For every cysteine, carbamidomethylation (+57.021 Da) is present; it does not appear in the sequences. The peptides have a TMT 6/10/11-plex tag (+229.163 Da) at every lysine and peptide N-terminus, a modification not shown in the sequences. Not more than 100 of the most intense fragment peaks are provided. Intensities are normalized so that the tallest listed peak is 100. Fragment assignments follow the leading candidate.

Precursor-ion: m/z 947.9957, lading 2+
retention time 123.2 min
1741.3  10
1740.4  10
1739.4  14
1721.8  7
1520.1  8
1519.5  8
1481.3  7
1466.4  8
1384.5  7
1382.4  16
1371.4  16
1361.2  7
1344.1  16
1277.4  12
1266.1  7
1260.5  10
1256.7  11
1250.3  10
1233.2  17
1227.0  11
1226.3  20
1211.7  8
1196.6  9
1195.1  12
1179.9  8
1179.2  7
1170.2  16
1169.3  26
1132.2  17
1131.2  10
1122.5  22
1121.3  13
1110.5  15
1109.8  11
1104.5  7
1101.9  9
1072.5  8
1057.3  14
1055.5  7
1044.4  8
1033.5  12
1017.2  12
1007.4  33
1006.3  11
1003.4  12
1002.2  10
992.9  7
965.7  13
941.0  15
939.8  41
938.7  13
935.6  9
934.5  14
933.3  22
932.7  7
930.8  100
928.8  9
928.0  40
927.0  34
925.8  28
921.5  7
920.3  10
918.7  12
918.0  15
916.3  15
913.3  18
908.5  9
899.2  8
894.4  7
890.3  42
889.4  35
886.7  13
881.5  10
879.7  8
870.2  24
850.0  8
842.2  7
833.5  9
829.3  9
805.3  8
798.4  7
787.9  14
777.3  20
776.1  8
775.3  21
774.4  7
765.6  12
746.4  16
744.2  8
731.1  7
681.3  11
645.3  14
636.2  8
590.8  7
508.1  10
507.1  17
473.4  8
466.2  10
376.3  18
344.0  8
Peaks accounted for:
376.3: y1
507.1: y2
636.2: y3
1006.3: y6
1121.3: y7
344.0: b1
645.3: b4
774.4: b5
889.4: b6
1519.5: b11
1104.5: y7-NH3
746.4: a5 or y4-H2O
939.8: prec-NH3^2+
Putative peptide: NSTIEDLEQEMK, very strong
PTMs: only the fixed ones
Theoretical neutral mass: 1893.9759 Da
Mass error: +0.5 ppm
Share of listed intensity explained: 14%
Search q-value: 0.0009
Order taken from the database: S2-I4, L7-Q9

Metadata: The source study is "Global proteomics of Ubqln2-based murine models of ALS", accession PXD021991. The study's record names Homo sapiens and Mus musculus. The study asks how loss or mutation of the proteasome shuttle UBQLN2, linked to familial ALS/FTD, changes the proteome of mouse neural tissue. This dataset is one TMT10-plex of hippocampus from Ubqln2 knockout and wild-type littermate male mice. It was split into 12 high-pH reversed-phase fractions, each analysed by SPS-MS3. The sample: material: hippocampus; tmt channels: Ubqln2 knockout and wild type littermates mixed; method: TMT10-plex SPS-MS3, Orbitrap Fusion; fraction: 7. Peptides were generated by digestion with trypsin. Note that fragmentation was by CID. Fragments were measured at unit resolution, so match them within 0.5 m/z.